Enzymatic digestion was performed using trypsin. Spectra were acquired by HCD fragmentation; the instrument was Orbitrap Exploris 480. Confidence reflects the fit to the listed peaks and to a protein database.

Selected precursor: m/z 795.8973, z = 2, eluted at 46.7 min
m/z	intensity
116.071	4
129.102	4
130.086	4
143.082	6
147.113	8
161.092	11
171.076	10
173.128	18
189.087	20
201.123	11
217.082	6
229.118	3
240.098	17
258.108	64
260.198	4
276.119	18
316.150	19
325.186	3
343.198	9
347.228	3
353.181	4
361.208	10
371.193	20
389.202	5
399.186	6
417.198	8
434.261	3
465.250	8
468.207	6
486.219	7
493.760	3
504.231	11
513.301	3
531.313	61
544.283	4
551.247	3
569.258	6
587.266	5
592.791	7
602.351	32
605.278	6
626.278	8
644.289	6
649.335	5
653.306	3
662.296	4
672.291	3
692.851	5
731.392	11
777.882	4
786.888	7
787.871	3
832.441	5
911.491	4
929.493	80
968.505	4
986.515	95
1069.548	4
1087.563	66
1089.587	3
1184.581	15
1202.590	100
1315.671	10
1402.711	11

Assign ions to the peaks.
  147.113 y1 +K
  260.198 y2 +L
  347.228 y3 +S
  434.261 y4 +S
  531.313 y5 +P
  602.351 y6 +A
  731.392 y7 +E
  832.441 y8 +T
  929.493 y9 +P
  465.250 y9^2+
  986.515 y10 +G
  493.760 y10^2+
  1087.563 y11 +T
  544.283 y11^2+
  1202.590 y12 +D
  1315.671 y13 +I
  1402.711 y14 +S
  189.087 b2 +ST
  276.119 b3 +S
  389.202 b4 +I
  504.231 b5 +D
  605.278 b6 +T
  662.296 b7 +G
  129.102 y1-H2O
  130.086 y1-NH3
  513.301 y5-H2O
  911.491 y9-H2O
  968.505 y10-H2O
  1069.548 y11-H2O
  1184.581 y12-H2O
  592.791 y12-H2O^2+
  649.335 y13-H2O^2+
  692.851 y14-H2O^2+
  171.076 b2-H2O
  258.108 b3-H2O
  371.193 b4-H2O
  486.219 b5-H2O
  587.266 b6-H2O
  644.289 b7-H2O
  161.092 a2
  361.208 a4
  786.888 precursor-H2O^2+
  173.128 int SI-CO
  201.123 int SI
  217.082 int DT
  229.118 int ID
  316.150 int SID
  399.186 int PTEA
  417.198 int TSID

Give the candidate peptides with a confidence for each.
STSIDTGPTEAPSSLK - high, 99%